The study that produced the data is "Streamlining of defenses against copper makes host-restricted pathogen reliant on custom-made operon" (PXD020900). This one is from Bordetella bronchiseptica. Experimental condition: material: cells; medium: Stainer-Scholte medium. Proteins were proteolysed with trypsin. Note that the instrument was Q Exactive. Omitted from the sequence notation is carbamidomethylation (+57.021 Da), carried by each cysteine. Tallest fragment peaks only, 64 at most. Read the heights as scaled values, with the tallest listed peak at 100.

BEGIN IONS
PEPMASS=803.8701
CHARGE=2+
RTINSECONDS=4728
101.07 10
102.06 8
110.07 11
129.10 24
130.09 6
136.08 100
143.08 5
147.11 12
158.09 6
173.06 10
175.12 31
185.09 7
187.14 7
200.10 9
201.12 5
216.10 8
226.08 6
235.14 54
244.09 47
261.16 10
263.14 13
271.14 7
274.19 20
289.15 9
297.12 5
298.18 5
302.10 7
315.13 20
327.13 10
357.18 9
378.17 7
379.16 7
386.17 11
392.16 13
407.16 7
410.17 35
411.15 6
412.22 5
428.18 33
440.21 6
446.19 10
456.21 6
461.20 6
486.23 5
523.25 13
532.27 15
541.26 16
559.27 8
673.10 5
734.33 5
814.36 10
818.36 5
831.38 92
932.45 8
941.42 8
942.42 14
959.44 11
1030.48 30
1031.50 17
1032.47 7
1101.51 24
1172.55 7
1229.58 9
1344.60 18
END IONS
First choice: YVDGAAAQPSDEEVR, almost certain
Modifications: none
Intensity explained: 66%
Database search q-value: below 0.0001
Source protein: Receptor family ligand-binding protein (L490_1548, A0ABR4R950)
Residues: 382-396
Organism: Bordetella bronchiseptica
Order taken from the database: Y1-V2, S10-D11
Annotation:
- Imm-Y, 136.08
- y7, 831.38
- a2, 235.14
- DGA internal, 244.09
- QPSD internal, 428.18
- y1, 175.12
- y9, 1030.48
- y10, 1101.51
- DGAA internal, 315.13
- y2, 274.19
- y13, 1344.60
- y4, 532.27
- b10-H2O, 942.42
- b2, 263.14
- y8, 959.44
- Imm-Q, 101.07
- DG internal, 173.06
- y7-NH3, 814.36
- AQ internal, 200.10
- y12, 1229.58
- y8-H2O, 941.42
- Imm-E, 102.06
- AAQ internal, 271.14
- y11, 1172.55
- b3, 378.17
- PS internal, 185.09
- y1-NH3, 158.09
- y6, 734.33
- AA internal, 143.08